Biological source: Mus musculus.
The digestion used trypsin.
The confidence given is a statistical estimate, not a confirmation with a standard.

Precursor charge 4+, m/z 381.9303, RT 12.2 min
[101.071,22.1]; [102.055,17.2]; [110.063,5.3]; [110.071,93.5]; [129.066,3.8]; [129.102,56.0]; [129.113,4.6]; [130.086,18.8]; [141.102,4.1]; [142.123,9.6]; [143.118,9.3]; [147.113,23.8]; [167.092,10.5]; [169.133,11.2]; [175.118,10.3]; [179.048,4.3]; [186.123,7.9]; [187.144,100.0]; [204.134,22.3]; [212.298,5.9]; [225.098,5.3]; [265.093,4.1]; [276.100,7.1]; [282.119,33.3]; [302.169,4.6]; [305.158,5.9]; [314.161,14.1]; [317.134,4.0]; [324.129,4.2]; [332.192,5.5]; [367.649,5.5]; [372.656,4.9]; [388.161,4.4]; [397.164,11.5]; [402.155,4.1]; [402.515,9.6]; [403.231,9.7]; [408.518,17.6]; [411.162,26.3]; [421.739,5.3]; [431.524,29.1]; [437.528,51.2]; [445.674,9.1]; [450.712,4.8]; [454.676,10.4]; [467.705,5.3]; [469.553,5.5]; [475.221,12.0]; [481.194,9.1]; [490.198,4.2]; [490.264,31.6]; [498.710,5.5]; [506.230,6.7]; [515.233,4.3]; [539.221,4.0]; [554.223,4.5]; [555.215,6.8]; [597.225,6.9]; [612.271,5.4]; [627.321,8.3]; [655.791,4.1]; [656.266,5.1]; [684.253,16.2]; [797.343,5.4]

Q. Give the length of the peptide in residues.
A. The peptide has 14 residues.

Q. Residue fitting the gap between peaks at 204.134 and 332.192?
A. The distance between the peaks is 128.058, which fits the residue mass of glutamine (Q), 128.059.

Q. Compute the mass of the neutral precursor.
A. (m/z − 1.00728) × 4 = 1523.692 Da.

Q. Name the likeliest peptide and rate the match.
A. TISH(+57.02)ESGEHSAQGK
Confidence: 85%
Alternatives: none close

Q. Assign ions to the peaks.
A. 101.07 -> Q immonium | 102.06 -> E immonium | 110.07 -> H immonium | 129.10 -> y1-H2O | 130.09 -> y1-NH3 | 147.11 -> y1 | 186.12 -> y2-H2O | 187.14 -> a2 | 204.13 -> y2 | 225.10 -> int. HS | 282.12 -> int. SH(+57.02) | 302.17 -> b3 | 305.16 -> y6-H2O²⁺ | 314.16 -> y6²⁺ | 324.13 -> int. H(+57.02)E | 332.19 -> y3 | 403.23 -> y4 | 408.52 -> y11³⁺ | 411.16 -> int. SH(+57.02)E | 437.53 -> y12³⁺ | 450.71 -> y9²⁺ | 475.22 -> y13³⁺ | 490.26 -> y5 | 506.23 -> y10-H2O²⁺ | 515.23 -> y10²⁺ | 612.27 -> y11²⁺ | 627.32 -> y6 | 655.79 -> y12²⁺

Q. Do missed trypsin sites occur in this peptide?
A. The peptide contains none.

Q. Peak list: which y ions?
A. y1, y2, y3, y4, y5, y6, y9, y10, y11, y12 and y13.